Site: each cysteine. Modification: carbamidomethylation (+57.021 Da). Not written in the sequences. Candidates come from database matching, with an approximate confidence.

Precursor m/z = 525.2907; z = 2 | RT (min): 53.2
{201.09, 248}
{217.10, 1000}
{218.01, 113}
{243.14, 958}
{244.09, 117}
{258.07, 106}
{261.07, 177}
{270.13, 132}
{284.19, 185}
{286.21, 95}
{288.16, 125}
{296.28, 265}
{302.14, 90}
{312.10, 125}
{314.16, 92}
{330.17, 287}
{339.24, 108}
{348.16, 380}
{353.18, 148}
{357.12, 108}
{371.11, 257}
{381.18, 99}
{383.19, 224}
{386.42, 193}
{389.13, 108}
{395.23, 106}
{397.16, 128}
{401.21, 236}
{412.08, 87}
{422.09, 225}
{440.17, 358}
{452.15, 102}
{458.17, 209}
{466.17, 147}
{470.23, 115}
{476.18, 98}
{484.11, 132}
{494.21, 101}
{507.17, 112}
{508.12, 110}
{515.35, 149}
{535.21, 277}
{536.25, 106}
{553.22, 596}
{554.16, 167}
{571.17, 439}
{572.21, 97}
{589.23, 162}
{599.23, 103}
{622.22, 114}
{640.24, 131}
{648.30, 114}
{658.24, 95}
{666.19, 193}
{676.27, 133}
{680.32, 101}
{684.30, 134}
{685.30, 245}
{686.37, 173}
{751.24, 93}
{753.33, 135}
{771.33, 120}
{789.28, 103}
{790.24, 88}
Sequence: LSLSSTISEL
Chance of being right: 99%
Modifications: none | Error: +1.6 ppm | Share of listed intensity explained: 25% | Backbone bonds with an ion: 6 of 9 | Protein: 4-hydroxy-tetrahydrodipicolinate synthase (dapA, Q04796) | Residues: 281-290 | Neutral mass: 1048.567 Da
What each peak is: 201.09 b2+, 243.14 y2-H2O+, 261.07 y2+, 286.21 a3+, 314.16 b3+, 330.17 y3-H2O+, 348.16 y3+, 383.19 b4-H2O+, 401.21 b4+, 470.23 b5-H2O+, 589.23 b6+

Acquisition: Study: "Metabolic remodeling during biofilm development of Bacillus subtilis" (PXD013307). Taxon: Bacillus subtilis subsp. subtilis NCIB 3610 = ATCC 6051 = DSM 10. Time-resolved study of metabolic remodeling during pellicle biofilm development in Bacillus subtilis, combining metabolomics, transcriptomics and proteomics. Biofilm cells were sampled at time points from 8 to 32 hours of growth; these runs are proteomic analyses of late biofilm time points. Experimental condition: strain: NCIB 3610; material: pellicle biofilm cells; time: 28 h. Protease for the digest: trypsin. Frag. method: HCD. Fragment m/z values are accurate only to about 0.5.